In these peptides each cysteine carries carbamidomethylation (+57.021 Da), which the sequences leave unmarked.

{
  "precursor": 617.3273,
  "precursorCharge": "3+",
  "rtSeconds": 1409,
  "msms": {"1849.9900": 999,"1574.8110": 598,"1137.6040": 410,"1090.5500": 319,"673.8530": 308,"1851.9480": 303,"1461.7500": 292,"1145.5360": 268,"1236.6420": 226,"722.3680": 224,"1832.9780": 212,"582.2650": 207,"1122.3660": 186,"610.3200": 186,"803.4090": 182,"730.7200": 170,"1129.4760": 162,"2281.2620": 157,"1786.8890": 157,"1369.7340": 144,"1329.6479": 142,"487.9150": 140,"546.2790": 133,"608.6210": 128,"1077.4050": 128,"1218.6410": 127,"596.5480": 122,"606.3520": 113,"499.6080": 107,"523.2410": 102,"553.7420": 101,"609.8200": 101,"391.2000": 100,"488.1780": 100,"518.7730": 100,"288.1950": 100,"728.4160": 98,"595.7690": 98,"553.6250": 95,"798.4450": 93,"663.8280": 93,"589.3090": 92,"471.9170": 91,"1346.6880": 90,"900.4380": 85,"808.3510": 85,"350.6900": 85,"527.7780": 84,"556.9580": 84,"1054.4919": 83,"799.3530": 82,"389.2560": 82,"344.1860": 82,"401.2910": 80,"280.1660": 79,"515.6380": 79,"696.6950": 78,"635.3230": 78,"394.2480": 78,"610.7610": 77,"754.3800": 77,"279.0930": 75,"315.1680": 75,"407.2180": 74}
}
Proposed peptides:
1) FKLDQKYEMHELLR, 0.99
Mods: none; Molecular formula: C84H132N22O23S; Explained intensity: 27%; Source protein: Protein Z-dependent protease inhibitor (SERPINA10, Q9UK55)
Explained peaks: 389.2560 -> b3, 391.2000 -> y6-NH3++, 401.2910 -> y3, 487.9150 -> y11+++, 609.8200 -> y9++, 673.8530 -> y10++, 722.3680 -> y11-H2O++, 798.4450 -> y6, 1090.5500 -> y8, 1218.6410 -> y9, 1329.6479 -> y10-NH3, 1346.6880 -> y10, 1461.7500 -> y11, 1574.8110 -> y12

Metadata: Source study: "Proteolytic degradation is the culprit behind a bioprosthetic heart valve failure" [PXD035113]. Biological source: Homo sapiens. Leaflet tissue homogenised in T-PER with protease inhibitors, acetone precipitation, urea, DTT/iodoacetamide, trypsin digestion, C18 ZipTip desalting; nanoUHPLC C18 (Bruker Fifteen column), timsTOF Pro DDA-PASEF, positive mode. Peptides were generated by digestion with trypsin.